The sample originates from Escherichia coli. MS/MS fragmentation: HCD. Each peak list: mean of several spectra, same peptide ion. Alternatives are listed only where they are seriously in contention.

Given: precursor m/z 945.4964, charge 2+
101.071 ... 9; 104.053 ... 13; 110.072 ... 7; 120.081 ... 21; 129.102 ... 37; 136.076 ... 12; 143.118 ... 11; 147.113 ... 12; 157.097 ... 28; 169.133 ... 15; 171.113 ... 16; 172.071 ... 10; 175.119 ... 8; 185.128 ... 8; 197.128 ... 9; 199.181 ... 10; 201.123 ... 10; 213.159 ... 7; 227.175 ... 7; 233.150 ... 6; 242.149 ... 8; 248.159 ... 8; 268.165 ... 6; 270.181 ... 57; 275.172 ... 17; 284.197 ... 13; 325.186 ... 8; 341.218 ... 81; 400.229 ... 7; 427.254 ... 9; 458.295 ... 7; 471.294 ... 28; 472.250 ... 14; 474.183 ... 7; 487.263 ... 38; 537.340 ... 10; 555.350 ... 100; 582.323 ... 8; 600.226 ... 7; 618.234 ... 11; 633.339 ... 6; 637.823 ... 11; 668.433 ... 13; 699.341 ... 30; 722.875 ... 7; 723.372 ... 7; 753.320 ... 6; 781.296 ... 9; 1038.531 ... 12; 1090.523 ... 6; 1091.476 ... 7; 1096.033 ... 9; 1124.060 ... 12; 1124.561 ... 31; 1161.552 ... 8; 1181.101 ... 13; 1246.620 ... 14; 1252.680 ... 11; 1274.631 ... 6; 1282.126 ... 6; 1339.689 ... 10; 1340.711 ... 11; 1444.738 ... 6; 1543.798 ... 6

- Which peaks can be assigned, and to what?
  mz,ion
555.350,y5
129.102,y1-H2O
668.433,y6
136.076,immonium Y
147.113,y1
618.234,b5
172.071,b1
537.340,y5-H2O
101.071,immonium Q
781.296,b6
248.159,y2
600.226,b5-H2O
458.295,y4

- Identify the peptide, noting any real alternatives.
  (carb)-QTTDEYINTILPPLTK
Est. probability: 99%